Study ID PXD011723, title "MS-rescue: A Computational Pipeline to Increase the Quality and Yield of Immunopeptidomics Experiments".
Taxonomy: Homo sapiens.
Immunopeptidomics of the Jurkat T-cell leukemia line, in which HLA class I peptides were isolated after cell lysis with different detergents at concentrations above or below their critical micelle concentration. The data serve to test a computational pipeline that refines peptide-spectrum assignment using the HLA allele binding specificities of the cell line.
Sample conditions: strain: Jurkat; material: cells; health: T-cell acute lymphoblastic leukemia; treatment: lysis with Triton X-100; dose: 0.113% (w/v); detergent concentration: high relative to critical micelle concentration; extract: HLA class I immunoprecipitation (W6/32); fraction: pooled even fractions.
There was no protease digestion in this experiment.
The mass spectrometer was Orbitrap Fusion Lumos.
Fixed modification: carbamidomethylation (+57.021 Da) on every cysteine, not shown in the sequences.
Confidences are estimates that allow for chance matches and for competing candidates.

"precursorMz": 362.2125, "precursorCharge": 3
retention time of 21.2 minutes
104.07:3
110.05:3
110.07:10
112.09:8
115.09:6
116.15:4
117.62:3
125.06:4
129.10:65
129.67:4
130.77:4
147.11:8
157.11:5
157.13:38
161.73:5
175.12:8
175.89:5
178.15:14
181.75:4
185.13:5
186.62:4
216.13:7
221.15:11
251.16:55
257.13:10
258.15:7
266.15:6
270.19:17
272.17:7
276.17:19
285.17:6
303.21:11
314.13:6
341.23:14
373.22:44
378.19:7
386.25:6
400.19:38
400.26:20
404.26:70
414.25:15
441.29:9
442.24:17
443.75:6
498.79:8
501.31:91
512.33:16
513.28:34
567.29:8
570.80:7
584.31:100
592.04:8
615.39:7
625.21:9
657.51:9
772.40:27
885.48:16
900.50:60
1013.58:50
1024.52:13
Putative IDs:
* AIRQDPTRK 99%
Modifications: none
Molecular formula: C45H81N17O14
Theoretical neutral mass: 1083.6149 Da
Error: +0.7 ppm
Bonds covered: 7 of 8
From protein: Mitogen-activated protein kinase kinase kinase kinase 4 (MAP4K4, O95819)
Residues: 890-898
Ions assigned: 147.11: y1, 303.21: y2, 404.26: y3, 501.31: y4, 251.16: y4 2+, 900.50: y7, 1013.58: y8, 185.13: b2, 341.23: b3, 584.31: b5, 129.10: y1-H2O, 386.25: y3-H2O, 442.24: y7-NH3 2+, 498.79: y8-NH3 2+, 567.29: b5-NH3, 157.13: a2, 258.15: internal TR, 270.19: internal IR, 285.17: internal RQ, 400.19: internal RQD, 513.28: internal IRQD, 112.09: immonium R-NH3